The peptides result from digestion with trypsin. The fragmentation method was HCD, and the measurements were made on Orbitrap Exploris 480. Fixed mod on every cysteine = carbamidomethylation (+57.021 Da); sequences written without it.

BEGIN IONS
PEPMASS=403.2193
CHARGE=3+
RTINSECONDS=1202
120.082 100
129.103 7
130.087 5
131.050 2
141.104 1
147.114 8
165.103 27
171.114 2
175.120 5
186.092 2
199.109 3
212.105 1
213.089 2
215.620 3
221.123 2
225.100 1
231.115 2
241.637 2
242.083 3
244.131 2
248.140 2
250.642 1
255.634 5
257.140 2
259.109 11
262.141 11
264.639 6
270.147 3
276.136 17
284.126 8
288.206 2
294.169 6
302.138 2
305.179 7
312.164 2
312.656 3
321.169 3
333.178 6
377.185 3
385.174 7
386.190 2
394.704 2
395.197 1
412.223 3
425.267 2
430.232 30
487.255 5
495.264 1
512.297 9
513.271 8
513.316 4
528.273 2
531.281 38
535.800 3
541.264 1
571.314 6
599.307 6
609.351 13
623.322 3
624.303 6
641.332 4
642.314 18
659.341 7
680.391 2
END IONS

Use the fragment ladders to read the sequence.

The precursor ion (m/z 403.2193, charge 3+) has a neutral mass of 1206.636 Da.

With water plus a proton (19.018) as the starting point, the y ladder from the C-terminus reads:
y1 175.120: +156.102 = R
y2 288.206: +113.086 = L/I
y3 425.267: +137.061 = H
y4 512.297: +87.030 = S
y5 609.351: +97.054 = P
y6 680.391: +71.040 = A
The gap from the last y ion to the whole peptide (MH+) is 527.25, which corresponds to residues not identified by this step

b ions in order from the N-terminus, measured from a proton (1.007):
b2 294.169: +293.162 = maybe H + R; order not shown
b4 528.273: +234.104 = maybe A + Y, or F + S, or H + P; order not shown
b5 599.307: +71.034 = A

Sequence with mass gaps: <gap 293.162><gap 234.104>APSHLR. L is written for L/I.

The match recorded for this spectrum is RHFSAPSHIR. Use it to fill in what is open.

- RH: calculated 293.160, observed 293.162
- FS: calculated 234.100, observed 234.104
Calculated mass 1206.637 Da; observed 1206.636 Da.

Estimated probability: 99%
Assigned peaks: 120.08 (immonium F), 175.12 (y1+), 221.12 (b3++), 248.14 (y4-NH3++), 255.63 (b4-H2O++), 264.64 (b4++), 288.21 (y2+), 294.17 (b2+), 305.18 (y5++), 425.27 (y3+), 512.30 (y4+), 528.27 (b4+), 571.31 (a5+), 599.31 (b5+), 609.35 (y5+), 680.39 (y6+)